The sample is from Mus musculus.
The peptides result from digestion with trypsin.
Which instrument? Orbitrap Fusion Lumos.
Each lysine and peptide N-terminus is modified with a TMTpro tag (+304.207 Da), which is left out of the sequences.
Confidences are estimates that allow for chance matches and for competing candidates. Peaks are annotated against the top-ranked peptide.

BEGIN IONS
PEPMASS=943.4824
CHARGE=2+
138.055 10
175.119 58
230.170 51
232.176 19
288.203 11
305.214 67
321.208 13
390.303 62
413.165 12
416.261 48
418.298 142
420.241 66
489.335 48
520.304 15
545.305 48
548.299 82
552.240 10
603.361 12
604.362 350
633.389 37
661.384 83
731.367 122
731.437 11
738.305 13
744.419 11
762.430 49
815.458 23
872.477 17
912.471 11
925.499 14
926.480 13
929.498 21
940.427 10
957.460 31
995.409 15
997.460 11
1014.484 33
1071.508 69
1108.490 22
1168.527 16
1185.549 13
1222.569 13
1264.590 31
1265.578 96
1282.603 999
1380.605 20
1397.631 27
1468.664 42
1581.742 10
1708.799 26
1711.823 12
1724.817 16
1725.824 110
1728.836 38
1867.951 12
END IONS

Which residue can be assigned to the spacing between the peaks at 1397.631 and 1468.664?
The interval measures 71.033 and matches alanine (A), residue mass 71.037.

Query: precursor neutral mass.
Evaluating 2 × (m/z − 1.00728) gives 1884.950 Da.

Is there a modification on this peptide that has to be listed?
No reportable modification.

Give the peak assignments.
175.119 → y1+ +R
288.203 → y2+ +I
416.261 → y3+ +Q
545.305 → y4+ +E
731.367 → y6+ +GE
957.460 → y8+ +PE
1014.484 → y9+ +G
1071.508 → y10+ +G
1185.549 → y11+ +N
1282.603 → y12+ +P
1397.631 → y13+ +D
1468.664 → y14+ +A
418.298 → b1+ +L
489.335 → b2+ +A
604.362 → b3+ +D
815.458 → b5+ +PN
872.477 → b6+ +G
929.498 → b7+ +G
940.427 → y8-NH3+
997.460 → y9-NH3+
1168.527 → y11-NH3+
1264.590 → y12-H2O+
1265.578 → y12-NH3+
1380.605 → y13-NH3+
912.471 → b7-NH3+
1581.742 → b13-NH3+
390.303 → a1+
413.165 → int PEGE
552.240 → int PNGGPE
305.214 → cleaved tag

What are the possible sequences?
LADPNGGPEGEEQIR (99%)

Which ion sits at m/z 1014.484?
The peak at m/z 1014.484 belongs to y9+, i.e. the last 9 residues (GPEGEEQIR), charge 1+.

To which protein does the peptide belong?
Vinculin (Vcl, Q64727), residues 395 to 409.

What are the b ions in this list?
b1, b2, b3, b5, b6 and b7.